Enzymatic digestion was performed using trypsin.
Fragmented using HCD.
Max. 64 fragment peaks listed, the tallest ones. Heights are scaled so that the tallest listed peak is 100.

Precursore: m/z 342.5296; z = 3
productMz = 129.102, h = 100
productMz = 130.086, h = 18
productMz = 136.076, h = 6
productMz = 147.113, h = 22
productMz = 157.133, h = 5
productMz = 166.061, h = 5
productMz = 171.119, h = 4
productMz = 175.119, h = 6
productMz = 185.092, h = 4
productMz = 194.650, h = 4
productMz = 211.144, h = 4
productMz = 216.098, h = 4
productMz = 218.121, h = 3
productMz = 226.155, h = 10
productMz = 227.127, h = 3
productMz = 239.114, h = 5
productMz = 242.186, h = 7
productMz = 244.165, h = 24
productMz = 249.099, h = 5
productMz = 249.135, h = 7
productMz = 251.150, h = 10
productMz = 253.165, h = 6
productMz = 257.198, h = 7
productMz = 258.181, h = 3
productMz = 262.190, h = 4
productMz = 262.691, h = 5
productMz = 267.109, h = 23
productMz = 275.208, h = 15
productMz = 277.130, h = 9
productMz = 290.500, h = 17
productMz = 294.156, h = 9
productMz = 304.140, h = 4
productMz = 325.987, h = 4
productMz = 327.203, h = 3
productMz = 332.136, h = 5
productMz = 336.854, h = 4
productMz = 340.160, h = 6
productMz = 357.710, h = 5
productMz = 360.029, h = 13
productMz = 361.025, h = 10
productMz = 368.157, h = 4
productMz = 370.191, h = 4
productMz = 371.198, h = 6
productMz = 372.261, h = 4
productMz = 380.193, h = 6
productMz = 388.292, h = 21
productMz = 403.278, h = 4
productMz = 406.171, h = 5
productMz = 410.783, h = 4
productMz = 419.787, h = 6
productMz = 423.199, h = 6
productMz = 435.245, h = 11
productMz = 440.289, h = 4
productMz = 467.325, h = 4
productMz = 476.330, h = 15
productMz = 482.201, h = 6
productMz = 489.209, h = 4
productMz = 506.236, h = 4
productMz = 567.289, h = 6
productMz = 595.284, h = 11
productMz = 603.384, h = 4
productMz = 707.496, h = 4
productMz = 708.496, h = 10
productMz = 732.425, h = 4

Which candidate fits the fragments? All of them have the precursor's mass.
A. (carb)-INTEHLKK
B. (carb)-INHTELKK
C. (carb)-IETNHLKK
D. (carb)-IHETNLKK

Answer: D

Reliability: very high
Assignments: 129.102 a1, 130.086 y1-NH3, 147.113 y1, 194.650 y3++, 216.098 internal TN, 239.114 internal HE-CO, 242.186 internal LK, 249.099 internal HE-H2O, 257.198 y2-H2O, 258.181 y2-NH3, 267.109 internal HE, 275.208 y2, 290.500 y7+++, 294.156 b2, 336.854 precursor-NH3+++, 357.710 y6-H2O++, 368.157 internal HET, 388.292 y3, 423.199 b3, 435.245 y7++, 482.201 internal HETN, 506.236 b4-H2O, 603.384 y5, 732.425 y6